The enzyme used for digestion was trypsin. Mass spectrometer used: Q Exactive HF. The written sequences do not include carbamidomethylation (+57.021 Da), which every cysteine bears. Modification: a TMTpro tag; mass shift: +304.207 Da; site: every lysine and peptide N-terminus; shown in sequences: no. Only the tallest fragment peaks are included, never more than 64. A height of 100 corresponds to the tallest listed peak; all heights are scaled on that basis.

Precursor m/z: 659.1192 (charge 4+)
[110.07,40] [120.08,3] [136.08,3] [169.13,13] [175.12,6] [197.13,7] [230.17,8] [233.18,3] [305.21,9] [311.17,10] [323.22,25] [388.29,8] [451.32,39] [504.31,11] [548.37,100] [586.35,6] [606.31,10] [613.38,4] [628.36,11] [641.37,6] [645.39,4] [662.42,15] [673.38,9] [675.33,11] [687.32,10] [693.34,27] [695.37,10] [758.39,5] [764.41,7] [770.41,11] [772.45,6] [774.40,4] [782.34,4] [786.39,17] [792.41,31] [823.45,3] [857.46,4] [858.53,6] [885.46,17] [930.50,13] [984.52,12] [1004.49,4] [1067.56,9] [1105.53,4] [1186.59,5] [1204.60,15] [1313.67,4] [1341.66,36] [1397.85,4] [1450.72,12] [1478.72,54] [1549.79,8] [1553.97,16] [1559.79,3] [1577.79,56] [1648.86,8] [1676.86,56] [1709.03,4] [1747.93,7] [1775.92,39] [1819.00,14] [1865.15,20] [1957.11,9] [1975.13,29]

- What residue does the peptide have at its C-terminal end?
  Lysine, i.e. K.

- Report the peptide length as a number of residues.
  Residues: 19.

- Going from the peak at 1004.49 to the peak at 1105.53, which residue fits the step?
  They sit 101.04 apart, and that matches threonine (T) (residue mass 101.05).

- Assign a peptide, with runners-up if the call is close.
  GEDSVPDTVHHVVVPVNPK, probability 0.99

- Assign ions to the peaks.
  y2 548.37; b13 1676.86; b12 1577.79; b11 1478.72; imm H 110.07; b14 1775.92; y1 451.32; b10 1341.66; b5 792.41; b4 693.34; b9 1204.60; y3 662.42; int(VP-CO) 169.13; a11 1450.72; b4-H2O 675.33; int(PDTVHH) 687.32; b3 606.31; int(PVN) 311.17; whole tag 305.21; a12 1549.79; a13 1648.86; int(VP) 197.13; a14 1747.93; a5 764.41; y5 858.53; b9-H2O 1186.59; b5-H2O 774.40; y3-NH3 645.39; b7 1004.49; b8 1105.53; a10 1313.67; b12-H2O 1559.79